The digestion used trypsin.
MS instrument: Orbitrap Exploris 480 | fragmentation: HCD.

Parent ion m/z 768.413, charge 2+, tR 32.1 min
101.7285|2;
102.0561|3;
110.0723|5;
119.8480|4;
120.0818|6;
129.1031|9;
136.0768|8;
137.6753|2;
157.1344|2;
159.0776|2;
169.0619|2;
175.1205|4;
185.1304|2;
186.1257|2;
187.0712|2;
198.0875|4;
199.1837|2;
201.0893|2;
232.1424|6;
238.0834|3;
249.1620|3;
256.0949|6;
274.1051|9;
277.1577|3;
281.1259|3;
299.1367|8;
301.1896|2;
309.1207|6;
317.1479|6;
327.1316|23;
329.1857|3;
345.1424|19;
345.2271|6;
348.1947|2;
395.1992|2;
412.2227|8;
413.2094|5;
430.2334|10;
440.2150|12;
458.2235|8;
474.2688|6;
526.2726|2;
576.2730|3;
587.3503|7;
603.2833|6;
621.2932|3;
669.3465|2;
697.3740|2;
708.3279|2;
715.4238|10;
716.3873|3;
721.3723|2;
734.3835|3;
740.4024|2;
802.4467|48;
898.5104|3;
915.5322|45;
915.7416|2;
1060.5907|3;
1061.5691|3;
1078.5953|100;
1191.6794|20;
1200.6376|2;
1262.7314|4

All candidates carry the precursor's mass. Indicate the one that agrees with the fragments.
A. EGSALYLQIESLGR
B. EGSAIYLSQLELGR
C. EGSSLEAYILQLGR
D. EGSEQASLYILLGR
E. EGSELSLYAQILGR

Answer: B
Counting the matched b and y ions gives 14 for A, 17 for B, 6 for C, 6 for D and 6 for E.

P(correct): 0.99
Labelled peaks: [(102.0561, "a1"), (136.0768, "imm(Y)"), (157.1344, "int(AI-28)"), (159.0776, "a2"), (169.0619, "b2-18"), (175.1205, "y1"), (185.1304, "int(AI)"), (187.0712, "b2"), (232.1424, "y2"), (249.1620, "int(IY-28)"), (256.0949, "b3-18"), (274.1051, "b3"), (277.1577, "int(IY)"), (317.1479, "a4"), (327.1316, "b4-18"), (329.1857, "int(LSQ)"), (345.1424, "b4"), (345.2271, "y3"), (348.1947, "int(AIY)"), (430.2334, "a5"), (440.2150, "b5-18"), (458.2235, "b5"), (474.2688, "y4"), (587.3503, "y5"), (603.2833, "b6-18"), (621.2932, "b6"), (715.4238, "y6"), (734.3835, "b7"), (802.4467, "y7"), (898.5104, "y8-17"), (915.5322, "y8"), (1060.5907, "y9-18"), (1061.5691, "y9-17"), (1078.5953, "y9"), (1191.6794, "y10"), (1262.7314, "y11")]